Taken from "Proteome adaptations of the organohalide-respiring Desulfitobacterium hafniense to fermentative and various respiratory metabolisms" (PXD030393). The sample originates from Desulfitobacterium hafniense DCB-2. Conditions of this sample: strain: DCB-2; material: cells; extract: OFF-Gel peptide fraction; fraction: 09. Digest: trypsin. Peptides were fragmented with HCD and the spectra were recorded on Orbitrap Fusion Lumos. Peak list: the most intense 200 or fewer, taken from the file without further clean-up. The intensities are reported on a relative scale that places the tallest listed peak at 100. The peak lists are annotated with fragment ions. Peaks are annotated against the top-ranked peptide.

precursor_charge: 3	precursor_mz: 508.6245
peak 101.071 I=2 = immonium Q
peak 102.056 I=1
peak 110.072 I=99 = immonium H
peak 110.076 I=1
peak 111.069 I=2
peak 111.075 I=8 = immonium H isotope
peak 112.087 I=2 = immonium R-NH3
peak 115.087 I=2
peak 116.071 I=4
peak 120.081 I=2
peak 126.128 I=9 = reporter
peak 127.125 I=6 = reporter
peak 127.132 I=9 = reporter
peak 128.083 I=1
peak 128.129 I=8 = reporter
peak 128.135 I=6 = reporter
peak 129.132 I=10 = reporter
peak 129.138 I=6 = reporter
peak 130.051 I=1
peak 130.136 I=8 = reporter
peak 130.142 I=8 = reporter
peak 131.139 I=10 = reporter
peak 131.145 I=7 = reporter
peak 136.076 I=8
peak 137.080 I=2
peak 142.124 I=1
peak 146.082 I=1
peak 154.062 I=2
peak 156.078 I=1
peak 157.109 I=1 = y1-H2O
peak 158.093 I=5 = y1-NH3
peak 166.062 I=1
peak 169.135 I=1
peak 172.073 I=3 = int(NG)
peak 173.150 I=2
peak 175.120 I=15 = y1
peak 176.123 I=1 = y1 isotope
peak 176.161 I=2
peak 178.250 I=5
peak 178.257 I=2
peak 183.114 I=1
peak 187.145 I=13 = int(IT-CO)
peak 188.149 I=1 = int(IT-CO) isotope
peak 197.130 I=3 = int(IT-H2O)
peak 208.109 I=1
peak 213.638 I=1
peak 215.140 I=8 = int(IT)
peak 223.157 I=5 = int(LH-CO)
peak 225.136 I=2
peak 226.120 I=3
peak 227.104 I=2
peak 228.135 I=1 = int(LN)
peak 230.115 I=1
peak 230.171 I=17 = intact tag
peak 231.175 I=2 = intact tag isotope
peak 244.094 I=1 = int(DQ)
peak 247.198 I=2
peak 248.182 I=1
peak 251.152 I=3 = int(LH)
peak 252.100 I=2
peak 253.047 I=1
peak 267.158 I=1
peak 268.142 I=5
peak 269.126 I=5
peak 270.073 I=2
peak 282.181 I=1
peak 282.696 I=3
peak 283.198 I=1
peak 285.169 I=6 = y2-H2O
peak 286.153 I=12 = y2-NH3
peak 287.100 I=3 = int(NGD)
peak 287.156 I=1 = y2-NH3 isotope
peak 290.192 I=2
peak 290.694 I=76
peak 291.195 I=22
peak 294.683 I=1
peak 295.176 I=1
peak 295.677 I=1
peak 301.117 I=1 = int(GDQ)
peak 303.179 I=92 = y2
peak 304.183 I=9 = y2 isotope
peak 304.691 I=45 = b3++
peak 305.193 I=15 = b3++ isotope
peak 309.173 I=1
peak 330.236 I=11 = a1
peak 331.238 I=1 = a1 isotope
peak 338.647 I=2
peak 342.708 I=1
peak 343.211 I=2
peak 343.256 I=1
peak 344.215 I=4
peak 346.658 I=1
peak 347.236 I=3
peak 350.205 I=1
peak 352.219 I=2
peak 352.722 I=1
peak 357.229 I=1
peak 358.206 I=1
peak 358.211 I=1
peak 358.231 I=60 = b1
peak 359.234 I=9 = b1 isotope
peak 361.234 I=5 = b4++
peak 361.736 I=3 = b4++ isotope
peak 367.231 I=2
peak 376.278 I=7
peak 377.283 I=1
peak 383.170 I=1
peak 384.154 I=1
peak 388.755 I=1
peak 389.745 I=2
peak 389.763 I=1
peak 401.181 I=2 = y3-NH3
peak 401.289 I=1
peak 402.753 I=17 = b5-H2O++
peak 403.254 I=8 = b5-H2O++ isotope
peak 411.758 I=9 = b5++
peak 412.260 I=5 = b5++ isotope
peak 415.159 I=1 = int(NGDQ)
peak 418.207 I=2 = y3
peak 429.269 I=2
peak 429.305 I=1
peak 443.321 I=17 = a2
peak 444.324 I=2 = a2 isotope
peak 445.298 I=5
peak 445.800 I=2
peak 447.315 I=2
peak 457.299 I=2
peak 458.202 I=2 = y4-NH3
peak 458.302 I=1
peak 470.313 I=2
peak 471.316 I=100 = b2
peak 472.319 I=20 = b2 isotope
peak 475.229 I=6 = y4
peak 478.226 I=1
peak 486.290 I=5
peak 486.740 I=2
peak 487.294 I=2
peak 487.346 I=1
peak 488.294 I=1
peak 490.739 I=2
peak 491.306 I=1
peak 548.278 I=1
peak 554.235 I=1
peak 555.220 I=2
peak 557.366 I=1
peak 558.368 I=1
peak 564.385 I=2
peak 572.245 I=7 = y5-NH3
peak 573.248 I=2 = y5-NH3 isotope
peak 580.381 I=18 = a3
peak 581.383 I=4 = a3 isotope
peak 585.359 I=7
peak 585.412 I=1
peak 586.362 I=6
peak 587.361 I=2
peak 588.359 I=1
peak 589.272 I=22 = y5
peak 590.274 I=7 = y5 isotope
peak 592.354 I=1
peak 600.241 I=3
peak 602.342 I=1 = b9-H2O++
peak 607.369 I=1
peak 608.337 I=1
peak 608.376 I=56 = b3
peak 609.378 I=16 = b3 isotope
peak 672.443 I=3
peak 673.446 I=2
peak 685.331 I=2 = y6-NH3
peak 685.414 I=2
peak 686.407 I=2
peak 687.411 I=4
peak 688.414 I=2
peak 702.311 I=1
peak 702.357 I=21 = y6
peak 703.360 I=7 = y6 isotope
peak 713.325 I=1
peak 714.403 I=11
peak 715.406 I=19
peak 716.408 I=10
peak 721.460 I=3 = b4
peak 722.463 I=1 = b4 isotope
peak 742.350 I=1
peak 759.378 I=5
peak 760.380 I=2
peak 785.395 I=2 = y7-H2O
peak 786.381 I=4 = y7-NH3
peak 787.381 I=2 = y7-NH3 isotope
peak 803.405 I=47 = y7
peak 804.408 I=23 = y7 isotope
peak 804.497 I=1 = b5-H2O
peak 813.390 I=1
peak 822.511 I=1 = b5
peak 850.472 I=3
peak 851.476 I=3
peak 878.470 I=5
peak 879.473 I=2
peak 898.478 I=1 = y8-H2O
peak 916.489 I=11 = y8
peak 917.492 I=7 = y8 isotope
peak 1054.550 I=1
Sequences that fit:
* [+229.1629]-QLHITLNGDQR | 0.99
Chemical formula: C62[13C]4H111N20[15N]O20; Mass error: +6.4 ppm; Share of listed intensity explained: 73%; Protein's organism: Desulfitobacterium hafniense